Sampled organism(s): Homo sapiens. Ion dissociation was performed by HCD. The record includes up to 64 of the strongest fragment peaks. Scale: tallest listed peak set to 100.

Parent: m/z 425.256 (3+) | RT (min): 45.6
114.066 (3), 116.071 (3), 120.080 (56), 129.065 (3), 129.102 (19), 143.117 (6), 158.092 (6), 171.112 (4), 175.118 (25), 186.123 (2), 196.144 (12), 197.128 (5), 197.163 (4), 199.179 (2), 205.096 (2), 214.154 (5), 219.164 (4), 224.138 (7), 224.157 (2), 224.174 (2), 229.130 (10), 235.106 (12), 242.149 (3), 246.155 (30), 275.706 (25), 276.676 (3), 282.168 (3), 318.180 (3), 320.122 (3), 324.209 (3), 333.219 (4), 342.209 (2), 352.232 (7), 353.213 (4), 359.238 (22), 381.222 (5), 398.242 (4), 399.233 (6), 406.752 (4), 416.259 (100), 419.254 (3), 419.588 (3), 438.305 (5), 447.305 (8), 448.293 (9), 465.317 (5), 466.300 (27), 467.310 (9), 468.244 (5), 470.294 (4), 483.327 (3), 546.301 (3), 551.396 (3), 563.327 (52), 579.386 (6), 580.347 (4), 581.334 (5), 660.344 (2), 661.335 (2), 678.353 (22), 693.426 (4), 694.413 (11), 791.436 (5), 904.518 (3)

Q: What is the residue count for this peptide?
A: Peptide length = 11 residues.

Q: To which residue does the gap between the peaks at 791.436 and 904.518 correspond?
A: Subtraction gives 113.082, which matches the residue mass of leucine or isoleucine (L/I) (113.084).

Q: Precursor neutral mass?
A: Take the m/z, subtract 1.00728, multiply what remains by 3, and you get 1272.746 Da.

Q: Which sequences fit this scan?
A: QIKIIDFGLAR (confidence 99%)

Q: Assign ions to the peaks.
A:
y_1: 175.118
y_2: 246.155
y_3: 359.238
y_4: 416.259
y_5: 563.327
y_5(2+): 282.168
y_6: 678.353
y_7: 791.436
y_8: 904.518
b_2: 242.149
b_4: 483.327
y_1-NH3: 158.092
y_2-NH3: 229.130
y_3-NH3: 342.209
y_4-NH3: 399.233
y_5-NH3: 546.301
y_6-H2O: 660.344
b_2-H2O: 224.138
b_3-H2O: 352.232
b_3-NH3: 353.213
b_4-H2O: 465.317
b_4-NH3: 466.300
b_5-NH3: 579.386
b_6-H2O: 693.426
b_6-NH3: 694.413
a_2: 214.154
prec-H2O(3+): 419.254
int(GL-CO): 143.117
int(GL): 171.112
int(FG): 205.096
int(FGL): 318.180
int(DFG): 320.122
int(KIID): 470.294
imm. F: 120.080
prec-H2O(3+)+i: 419.588

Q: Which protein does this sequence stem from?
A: Myosin light chain kinase 3 (MYLK3, Q32MK0), residues 651 to 661; the same sequence is also encoded elsewhere (other genes: 1).

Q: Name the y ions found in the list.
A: y1, y2, y3, y4, y5, y6, y7 and y8.

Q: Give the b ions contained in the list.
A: b2 and b4.

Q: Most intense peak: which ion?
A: What appears at m/z 416.259 is y_4, namely the last 4 residues (GLAR), charge 1+.